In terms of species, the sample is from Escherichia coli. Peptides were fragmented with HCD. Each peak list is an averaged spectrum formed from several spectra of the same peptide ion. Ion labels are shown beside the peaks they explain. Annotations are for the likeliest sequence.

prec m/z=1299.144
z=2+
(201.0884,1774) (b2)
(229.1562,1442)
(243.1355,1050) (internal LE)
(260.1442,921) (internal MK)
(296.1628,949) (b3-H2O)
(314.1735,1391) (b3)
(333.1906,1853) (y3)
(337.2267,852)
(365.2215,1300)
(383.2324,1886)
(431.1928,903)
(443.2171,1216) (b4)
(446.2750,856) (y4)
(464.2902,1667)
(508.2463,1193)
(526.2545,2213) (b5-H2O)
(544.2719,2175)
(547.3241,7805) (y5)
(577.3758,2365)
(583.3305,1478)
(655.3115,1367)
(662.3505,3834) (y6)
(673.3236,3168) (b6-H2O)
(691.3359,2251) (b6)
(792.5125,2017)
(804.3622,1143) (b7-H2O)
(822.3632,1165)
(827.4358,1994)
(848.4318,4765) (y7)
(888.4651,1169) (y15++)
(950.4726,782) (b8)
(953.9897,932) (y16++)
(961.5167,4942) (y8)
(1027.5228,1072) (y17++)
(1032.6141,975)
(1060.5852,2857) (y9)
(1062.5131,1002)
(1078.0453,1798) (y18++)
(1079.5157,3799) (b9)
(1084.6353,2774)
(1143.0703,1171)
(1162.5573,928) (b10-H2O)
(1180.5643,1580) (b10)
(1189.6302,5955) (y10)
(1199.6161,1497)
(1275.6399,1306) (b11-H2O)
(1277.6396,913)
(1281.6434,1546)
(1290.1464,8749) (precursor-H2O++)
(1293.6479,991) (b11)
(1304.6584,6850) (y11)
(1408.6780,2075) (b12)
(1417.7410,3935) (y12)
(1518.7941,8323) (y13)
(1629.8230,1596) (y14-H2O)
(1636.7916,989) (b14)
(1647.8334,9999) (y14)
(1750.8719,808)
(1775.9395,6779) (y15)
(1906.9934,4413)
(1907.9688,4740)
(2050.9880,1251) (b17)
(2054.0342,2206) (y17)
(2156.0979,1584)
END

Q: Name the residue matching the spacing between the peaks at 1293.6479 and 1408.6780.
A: The gap is 115.0301, which matches aspartate (D), residue mass 115.0269.

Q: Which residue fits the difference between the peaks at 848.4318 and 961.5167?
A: Gap 113.0849: leucine or isoleucine (L/I), residue mass 113.0841.

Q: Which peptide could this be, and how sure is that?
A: EALETFMKETIDEVLWDTLSAR
Posterior probability: 99%
Other contenders: nothing close

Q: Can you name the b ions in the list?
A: b2, b3, b4, b6, b8, b9, b10, b11, b12, b14 and b17.

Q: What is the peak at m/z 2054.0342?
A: m/z 2054.0342 corresponds to y17, i.e. the last 17 residues (FMKETIDEVLWDTLSAR), charge 1+.